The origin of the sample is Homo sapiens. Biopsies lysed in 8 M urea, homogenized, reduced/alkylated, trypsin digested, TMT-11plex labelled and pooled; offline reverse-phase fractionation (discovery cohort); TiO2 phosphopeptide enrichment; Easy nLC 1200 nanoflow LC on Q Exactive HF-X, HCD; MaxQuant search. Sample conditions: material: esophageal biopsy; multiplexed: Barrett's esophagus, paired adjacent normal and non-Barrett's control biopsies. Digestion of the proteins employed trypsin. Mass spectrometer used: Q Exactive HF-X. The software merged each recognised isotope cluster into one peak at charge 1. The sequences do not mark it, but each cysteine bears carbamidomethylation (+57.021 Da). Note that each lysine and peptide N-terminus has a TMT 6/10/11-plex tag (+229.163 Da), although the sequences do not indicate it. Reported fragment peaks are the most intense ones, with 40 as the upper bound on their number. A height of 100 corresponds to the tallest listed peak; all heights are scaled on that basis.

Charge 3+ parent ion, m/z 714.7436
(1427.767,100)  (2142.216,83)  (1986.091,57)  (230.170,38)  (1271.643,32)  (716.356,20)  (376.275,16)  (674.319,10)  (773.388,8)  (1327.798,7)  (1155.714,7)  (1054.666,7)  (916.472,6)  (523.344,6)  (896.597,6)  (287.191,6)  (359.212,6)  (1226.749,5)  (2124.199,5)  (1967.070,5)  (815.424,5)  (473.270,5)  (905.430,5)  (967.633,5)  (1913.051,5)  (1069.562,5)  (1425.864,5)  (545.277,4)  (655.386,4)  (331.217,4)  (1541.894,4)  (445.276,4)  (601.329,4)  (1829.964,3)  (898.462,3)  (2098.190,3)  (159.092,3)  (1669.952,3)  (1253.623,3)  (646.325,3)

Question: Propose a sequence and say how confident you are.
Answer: GWQDVTATSAYKK
Assignment confidence: 99%

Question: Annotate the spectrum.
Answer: W immonium = 159.092 | intact tag = 230.170 | b1 = 287.191 | y1 = 376.275 | a2 = 445.276 | b2 = 473.270 | b3 = 601.329 | b4 = 716.356 | b5 = 815.424 | y3 = 896.597 | b6-H2O = 898.462 | b6 = 916.472 | y4 = 967.633 | y5 = 1054.666 | y6 = 1155.714 | y7 = 1226.749 | y8 = 1327.798 | y10 = 1541.894 | y11 = 1669.952 | prec = 2142.216